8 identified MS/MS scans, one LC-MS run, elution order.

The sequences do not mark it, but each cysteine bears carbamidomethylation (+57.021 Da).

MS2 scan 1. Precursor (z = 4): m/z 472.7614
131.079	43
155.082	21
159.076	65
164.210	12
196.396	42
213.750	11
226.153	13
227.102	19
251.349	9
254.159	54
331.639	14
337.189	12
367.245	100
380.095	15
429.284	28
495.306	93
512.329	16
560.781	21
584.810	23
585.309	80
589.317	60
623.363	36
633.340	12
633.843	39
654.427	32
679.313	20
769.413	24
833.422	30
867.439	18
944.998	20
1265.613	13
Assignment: RPIQQPPECQPKPGKK
Confidence: 90%
Could also be: none
Peak labels:
- b2, 254.159
- b3, 367.245
- y4, 429.284
- b4, 495.306
- y10++, 584.810
- b5, 623.363
- y11++, 633.340
- y6, 654.427

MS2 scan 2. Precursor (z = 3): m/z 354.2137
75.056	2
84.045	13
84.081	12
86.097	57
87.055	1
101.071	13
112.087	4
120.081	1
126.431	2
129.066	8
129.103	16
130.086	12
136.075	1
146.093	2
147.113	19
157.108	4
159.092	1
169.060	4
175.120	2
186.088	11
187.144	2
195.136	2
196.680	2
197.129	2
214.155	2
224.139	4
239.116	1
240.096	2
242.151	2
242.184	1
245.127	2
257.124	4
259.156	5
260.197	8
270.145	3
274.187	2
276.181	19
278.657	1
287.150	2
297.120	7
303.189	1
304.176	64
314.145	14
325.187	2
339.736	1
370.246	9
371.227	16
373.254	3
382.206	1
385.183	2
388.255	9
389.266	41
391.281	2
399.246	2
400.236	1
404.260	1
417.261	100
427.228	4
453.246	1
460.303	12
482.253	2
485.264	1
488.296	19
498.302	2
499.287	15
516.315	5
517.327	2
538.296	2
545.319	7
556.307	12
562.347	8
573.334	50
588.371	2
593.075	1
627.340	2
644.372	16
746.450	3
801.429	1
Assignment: RFLAGQQLK
Confidence: 99%
Could also be: none
Peak labels:
- Imm-Q-NH3, 84.045
- Imm-K-NH3, 84.081
- Imm-L/I, 86.097
- Imm-Q, 101.071
- Imm-R-NH3, 112.087
- Imm-F, 120.081
- internal-AG, 129.066
- y1-H2O, 129.103
- y1-NH3, 130.086
- y1, 147.113
- internal-GQ, 186.088
- internal-QL-CO, 214.155
- internal-QL, 242.151
- y2-H2O, 242.184
- internal-QQ, 257.124
- y2, 260.197
- a2, 276.181
- y5-NH3++, 278.657
- b2-NH3, 287.150
- b2, 304.176
- internal-GQQ, 314.145
- y3-H2O, 370.246
- y3-NH3, 371.227
- internal-AGQQ, 385.183
- y3, 388.255
- a3, 389.266
- b3-H2O, 399.246
- b3-NH3, 400.236
- b3, 417.261
- internal-GQQL, 427.228
- a4, 460.303
- b4, 488.296
- y4-H2O, 498.302
- y4-NH3, 499.287
- y4, 516.315
- a5, 517.327
- b5, 545.319
- y5-NH3, 556.307
- y5, 573.334
- y6-NH3, 627.340
- y6, 644.372
- b7, 801.429

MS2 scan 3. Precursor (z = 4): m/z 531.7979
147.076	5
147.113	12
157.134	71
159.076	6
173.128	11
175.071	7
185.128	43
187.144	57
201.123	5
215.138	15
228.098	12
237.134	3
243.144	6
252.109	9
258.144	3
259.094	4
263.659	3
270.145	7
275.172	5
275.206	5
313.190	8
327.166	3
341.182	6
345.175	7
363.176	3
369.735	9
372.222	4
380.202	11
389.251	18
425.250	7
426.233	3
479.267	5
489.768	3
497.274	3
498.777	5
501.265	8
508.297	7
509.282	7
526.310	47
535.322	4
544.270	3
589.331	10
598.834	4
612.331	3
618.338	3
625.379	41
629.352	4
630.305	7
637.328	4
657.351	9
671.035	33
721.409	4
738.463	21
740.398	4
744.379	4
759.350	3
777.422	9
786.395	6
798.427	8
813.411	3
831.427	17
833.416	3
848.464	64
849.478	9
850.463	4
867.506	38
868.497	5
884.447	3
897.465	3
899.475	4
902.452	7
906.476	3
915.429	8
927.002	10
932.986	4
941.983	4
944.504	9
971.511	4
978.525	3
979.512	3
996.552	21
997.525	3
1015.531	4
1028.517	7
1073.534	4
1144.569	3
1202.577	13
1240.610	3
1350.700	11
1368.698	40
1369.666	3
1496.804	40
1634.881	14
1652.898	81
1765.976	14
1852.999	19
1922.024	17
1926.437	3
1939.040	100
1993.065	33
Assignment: LASSIGVKGDSLEELVHNKK
Confidence: 99%
Could also be: none
Peak labels:
- internal-SS-CO, 147.076
- y1, 147.113
- a2, 157.134
- internal-AS, 159.076
- internal-SI-CO, 173.128
- internal-SS, 175.071
- b2, 185.128
- internal-SI, 201.123
- internal-VH, 237.134
- internal-NK, 243.144
- internal-HN, 252.109
- internal-SIG, 258.144
- internal-EE, 259.094
- y4++, 263.659
- y2, 275.206
- y5++, 313.190
- b4-H2O, 341.182
- internal-SSIG, 345.175
- y6++, 369.735
- y3-NH3, 372.222
- internal-HNK, 380.202
- y3, 389.251
- y7-H2O++, 425.250
- y8-H2O++, 489.768
- y8++, 498.777
- y4-H2O, 508.297
- y4-NH3, 509.282
- y4, 526.310
- y16+++, 589.331
- y10++, 598.834
- y17+++, 618.338
- y5, 625.379
- y19+++, 671.035
- y6, 738.463
- y13-NH3++, 740.398
- y7, 867.506
- y17++, 927.002
- y8-H2O, 978.525
- y8-NH3, 979.512
- y8, 996.552
- b11-H2O, 997.525
- b11, 1015.531
- y12-H2O, 1350.700
- y12, 1368.698
- b14-NH3, 1369.666
- y13, 1496.804
- y15-H2O, 1634.881
- y15, 1652.898
- y16, 1765.976
- y17, 1852.999
- y18-H2O, 1922.024
- y19-H2O, 1993.065

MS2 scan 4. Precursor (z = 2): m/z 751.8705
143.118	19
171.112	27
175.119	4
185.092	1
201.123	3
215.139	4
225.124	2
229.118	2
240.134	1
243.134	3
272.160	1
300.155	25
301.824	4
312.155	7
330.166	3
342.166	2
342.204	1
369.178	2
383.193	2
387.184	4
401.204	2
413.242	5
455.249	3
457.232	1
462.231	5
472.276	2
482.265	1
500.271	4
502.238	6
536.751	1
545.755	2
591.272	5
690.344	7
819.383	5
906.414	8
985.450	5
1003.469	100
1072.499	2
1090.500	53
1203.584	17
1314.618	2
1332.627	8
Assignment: AVELSPSEVESAER
Confidence: 99%
Could also be: none
Peak labels:
- a2, 143.118
- b2, 171.112
- y1, 175.119
- internal-SP, 185.092
- internal-LS, 201.123
- internal-EL-CO, 215.139
- internal-EL-H2O, 225.124
- internal-VE, 229.118
- internal-EL, 243.134
- a3, 272.160
- b3, 300.155
- internal-ELS-H2O, 312.155
- internal-ELS, 330.166
- internal-VEL, 342.204
- b4, 413.242
- y4, 462.231
- a5, 472.276
- b5-H2O, 482.265
- b5, 500.271
- y9++, 502.238
- y10-H2O++, 536.751
- y10++, 545.755
- y5, 591.272
- y6, 690.344
- y7, 819.383
- y8, 906.414
- y9-H2O, 985.450
- y9, 1003.469
- y10-H2O, 1072.499
- y10, 1090.500
- y11, 1203.584
- y12-H2O, 1314.618
- y12, 1332.627

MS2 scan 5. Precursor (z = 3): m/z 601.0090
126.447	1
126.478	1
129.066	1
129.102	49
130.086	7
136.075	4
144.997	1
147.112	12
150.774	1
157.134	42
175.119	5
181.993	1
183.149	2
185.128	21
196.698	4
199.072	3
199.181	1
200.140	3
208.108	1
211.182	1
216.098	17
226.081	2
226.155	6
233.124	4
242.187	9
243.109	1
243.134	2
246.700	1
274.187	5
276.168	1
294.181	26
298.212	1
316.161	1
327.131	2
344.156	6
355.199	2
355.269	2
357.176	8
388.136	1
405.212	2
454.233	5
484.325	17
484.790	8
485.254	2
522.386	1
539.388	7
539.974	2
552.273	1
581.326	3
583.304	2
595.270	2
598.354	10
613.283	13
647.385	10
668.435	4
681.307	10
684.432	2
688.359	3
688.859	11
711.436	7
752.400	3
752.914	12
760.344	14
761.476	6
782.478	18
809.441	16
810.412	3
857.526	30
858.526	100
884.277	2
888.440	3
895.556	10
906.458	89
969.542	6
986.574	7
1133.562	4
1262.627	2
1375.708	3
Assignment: AILKLENIPKEEEFK
Confidence: 99%
Could also be: none
Peak labels:
- y1-H2O, 129.102
- y1-NH3, 130.086
- y1, 147.112
- a2, 157.134
- b2, 185.128
- y2-H2O, 276.168
- y2, 294.181
- b3, 298.212
- internal-PKE, 355.199
- internal-ILK, 355.269
- internal-LEN, 357.176
- internal-EEE, 388.136
- y6++, 405.212
- b5, 539.388
- y4, 552.273
- internal-PKEEE, 613.283
- b6, 668.435
- y5, 681.307
- y11++, 688.359
- y12++, 752.400
- b7, 782.478
- y7-H2O, 888.440
- b8, 895.556
- y7, 906.458
- y10, 1262.627
- y11, 1375.708

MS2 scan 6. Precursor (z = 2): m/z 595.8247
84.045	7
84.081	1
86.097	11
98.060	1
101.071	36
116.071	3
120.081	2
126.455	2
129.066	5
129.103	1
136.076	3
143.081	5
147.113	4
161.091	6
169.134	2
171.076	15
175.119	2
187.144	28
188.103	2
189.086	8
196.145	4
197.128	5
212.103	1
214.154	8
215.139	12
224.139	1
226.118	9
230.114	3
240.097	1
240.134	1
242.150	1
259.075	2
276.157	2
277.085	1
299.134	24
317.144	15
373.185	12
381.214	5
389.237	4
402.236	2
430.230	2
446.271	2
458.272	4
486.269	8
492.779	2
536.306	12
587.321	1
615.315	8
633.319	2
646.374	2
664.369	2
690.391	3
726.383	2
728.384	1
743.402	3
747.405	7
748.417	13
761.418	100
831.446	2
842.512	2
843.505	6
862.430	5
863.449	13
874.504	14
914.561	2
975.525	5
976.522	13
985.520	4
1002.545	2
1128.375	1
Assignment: STQIPQFLEK
Confidence: 99%
Could also be: none
Peak labels:
- Imm-E-H2O, 84.045
- Imm-K-NH3, 84.081
- Imm-L/I, 86.097
- Imm-Q, 101.071
- Imm-F, 120.081
- y1-H2O, 129.103
- y1, 147.113
- a2, 161.091
- b2-H2O, 171.076
- b2, 189.086
- internal-TQ-H2O, 212.103
- internal-QI-CO, 214.154
- internal-PQ, 226.118
- internal-TQ, 230.114
- internal-QI, 242.150
- y2, 276.157
- b3-H2O, 299.134
- b3, 317.144
- internal-PQF, 373.185
- y6++, 381.214
- y3, 389.237
- a4, 402.236
- b4, 430.230
- internal-IPQF, 486.269
- y8-H2O++, 492.779
- y4, 536.306
- prec-NH3++, 587.321
- internal-PQFLE, 615.315
- y5, 664.369
- y6-H2O, 743.402
- y6, 761.418
- y7, 874.504
- y8-NH3, 985.520
- y8, 1002.545

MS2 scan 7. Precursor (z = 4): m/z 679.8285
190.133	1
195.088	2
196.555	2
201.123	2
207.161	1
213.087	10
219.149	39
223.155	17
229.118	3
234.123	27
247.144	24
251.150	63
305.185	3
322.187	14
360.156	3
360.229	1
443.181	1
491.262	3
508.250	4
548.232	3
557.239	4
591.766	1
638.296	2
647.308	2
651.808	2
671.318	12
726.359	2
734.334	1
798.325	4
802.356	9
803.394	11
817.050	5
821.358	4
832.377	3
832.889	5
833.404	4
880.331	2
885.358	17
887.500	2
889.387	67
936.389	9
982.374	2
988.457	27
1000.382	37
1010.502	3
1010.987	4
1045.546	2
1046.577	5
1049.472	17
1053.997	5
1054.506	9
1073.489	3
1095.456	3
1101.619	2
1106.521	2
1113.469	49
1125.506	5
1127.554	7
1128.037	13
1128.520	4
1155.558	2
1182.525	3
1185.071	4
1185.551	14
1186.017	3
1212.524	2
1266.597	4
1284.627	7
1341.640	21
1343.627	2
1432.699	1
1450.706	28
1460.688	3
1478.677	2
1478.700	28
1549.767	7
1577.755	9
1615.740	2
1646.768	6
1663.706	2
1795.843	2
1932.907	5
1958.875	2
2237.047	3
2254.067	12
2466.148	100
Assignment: LHPDFSSLRPGPTEGHVSMYGEFR
Confidence: 99%
Could also be: none
Peak labels:
- internal-GH, 195.088
- internal-SL, 201.123
- internal-PD, 213.087
- a2, 223.155
- b2, 251.150
- y2, 322.187
- internal-PDF, 360.156
- y4, 508.250
- y10++, 591.766
- y5, 671.318
- y6, 802.356
- y15++, 832.377
- y7, 889.387
- y8, 988.457
- y18++, 1010.502
- y19++, 1053.997
- y19++ iso1, 1054.506
- y9, 1125.506
- y20++, 1127.554
- y10, 1182.525
- y21++, 1185.071
- y17, 1932.907
- y20-NH3, 2237.047
- y20, 2254.067
- y22, 2466.148
Likely interfering peptide: FVIDSCM(ox)WASK, charge 2, m/z 680.31; its peaks: b2 247.144, b3 360.229, y4 491.262, y5 638.296, y6 798.325, y7 885.358, y8 1000.382, y9 1113.469

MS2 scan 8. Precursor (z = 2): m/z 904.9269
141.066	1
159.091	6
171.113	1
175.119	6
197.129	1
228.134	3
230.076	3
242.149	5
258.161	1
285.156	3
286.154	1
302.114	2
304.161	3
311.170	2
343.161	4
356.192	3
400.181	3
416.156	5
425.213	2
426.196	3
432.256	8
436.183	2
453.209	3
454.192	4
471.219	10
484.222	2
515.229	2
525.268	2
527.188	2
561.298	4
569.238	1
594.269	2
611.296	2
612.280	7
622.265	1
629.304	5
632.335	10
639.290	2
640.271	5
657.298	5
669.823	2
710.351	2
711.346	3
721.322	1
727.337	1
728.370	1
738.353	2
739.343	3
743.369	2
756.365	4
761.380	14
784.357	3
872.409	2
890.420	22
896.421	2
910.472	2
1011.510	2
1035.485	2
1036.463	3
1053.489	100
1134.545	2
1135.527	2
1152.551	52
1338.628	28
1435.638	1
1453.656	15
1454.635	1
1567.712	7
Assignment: AGLNDWVYEEAEKER
Confidence: 99%
Could also be: none
Peak labels:
- Imm-W, 159.091
- internal-GL, 171.113
- y1, 175.119
- internal-LN, 228.134
- internal-ND, 230.076
- b3, 242.149
- internal-GLN, 285.156
- y2-H2O, 286.154
- internal-DW, 302.114
- y2, 304.161
- internal-LND, 343.161
- b4, 356.192
- internal-GLND, 400.181
- internal-NDW, 416.156
- y3, 432.256
- b5-H2O, 453.209
- b5-NH3, 454.192
- b5, 471.219
- y4, 561.298
- a6, 629.304
- y5, 632.335
- b6-H2O, 639.290
- b6-NH3, 640.271
- b6, 657.298
- y10++, 669.823
- y11++, 727.337
- a7, 728.370
- b7-H2O, 738.353
- b7-NH3, 739.343
- y6-H2O, 743.369
- b7, 756.365
- y6, 761.380
- y12++, 784.357
- y7-H2O, 872.409
- y7, 890.420
- prec-NH3++, 896.421
- y8-NH3, 1036.463
- y8, 1053.489
- y9-H2O, 1134.545
- y9-NH3, 1135.527
- y9, 1152.551
- y10, 1338.628
- y11-H2O, 1435.638
- y11, 1453.656
- y12, 1567.712

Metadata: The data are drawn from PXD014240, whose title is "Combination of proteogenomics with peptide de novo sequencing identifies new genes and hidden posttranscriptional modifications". The sample derives from Sordaria macrospora. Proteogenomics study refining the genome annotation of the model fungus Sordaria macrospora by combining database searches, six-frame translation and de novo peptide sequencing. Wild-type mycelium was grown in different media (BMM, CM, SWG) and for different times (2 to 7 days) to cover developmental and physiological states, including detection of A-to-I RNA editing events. Experimental condition: strain: R19027 (wild type); genotype: wild type; genome: PRJNA391581; material: mycelium; time: 7 days; medium: BMM liquid medium; method: trypsin digestion, pH 8. Enzyme: trypsin.